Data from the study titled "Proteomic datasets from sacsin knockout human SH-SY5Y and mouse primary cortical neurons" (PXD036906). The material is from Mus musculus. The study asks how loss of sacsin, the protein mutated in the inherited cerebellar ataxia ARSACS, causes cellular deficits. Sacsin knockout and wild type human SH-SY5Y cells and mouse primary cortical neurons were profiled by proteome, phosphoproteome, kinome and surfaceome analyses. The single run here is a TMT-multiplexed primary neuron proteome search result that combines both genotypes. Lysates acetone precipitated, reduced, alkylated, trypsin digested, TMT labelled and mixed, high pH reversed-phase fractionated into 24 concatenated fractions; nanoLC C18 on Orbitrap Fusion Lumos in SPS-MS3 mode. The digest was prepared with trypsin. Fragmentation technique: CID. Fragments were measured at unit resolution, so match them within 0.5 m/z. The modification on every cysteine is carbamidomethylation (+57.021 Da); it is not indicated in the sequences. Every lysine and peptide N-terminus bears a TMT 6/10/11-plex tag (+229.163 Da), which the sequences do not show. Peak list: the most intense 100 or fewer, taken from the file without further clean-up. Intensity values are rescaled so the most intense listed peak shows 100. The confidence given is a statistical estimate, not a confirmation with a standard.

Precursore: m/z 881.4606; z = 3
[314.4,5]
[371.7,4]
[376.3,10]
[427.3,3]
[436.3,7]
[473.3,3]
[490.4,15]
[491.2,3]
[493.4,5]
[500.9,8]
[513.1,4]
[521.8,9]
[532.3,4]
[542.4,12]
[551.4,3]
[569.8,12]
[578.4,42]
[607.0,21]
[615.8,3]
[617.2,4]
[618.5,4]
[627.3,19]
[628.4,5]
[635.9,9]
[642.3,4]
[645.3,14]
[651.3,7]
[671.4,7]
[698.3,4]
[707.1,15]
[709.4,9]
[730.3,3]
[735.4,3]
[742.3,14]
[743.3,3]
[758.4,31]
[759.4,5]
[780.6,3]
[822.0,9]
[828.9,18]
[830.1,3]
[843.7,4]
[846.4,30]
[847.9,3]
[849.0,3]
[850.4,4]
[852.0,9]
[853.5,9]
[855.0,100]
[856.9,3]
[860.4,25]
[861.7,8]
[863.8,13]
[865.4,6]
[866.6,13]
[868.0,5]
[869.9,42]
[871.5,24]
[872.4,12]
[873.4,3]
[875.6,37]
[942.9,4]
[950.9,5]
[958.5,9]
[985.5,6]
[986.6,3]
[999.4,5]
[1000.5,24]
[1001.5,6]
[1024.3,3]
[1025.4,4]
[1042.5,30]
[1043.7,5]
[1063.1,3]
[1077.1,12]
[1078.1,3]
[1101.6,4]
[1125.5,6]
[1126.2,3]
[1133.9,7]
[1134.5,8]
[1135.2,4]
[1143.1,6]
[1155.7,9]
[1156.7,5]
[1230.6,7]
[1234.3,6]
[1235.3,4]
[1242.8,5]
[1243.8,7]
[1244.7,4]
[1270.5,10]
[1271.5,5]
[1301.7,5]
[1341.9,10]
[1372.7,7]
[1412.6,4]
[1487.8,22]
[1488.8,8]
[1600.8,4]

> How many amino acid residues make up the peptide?
20 residues.

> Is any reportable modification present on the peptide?
None to report.

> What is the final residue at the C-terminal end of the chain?
Lysine, symbol K.

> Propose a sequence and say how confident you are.
TNSILLETEAADLGNEDHNK
Assignment confidence: 0.99

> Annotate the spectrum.
376.3	y1
490.4	y2
491.2	y2 iso1
521.8	y7++
532.3	b3
578.4	y8++
627.3	y3
635.9	y9++
645.3	b4
651.3	b10++
671.4	y10++
707.1	y11++
742.3	y4
743.3	y4 iso1
758.4	b5
759.4	b5 iso1
822.0	y13++
853.5	b6-H2O or y5-H2O
871.5	y5 or b6
875.6	parent-H2O+++
942.9	y15++
950.9	b16++
985.5	y6
986.6	y6 iso1
1000.5	b7
1001.5	b7 iso1
1042.5	y7
1043.7	y7 iso1
1077.1	b18++
1101.6	b8
1134.5	b19++
1155.7	y8
1230.6	b9
1270.5	y9
1271.5	y9 iso1
1301.7	b10
1372.7	b11
1412.6	y11
1487.8	b12
1488.8	b12 iso1
1600.8	b13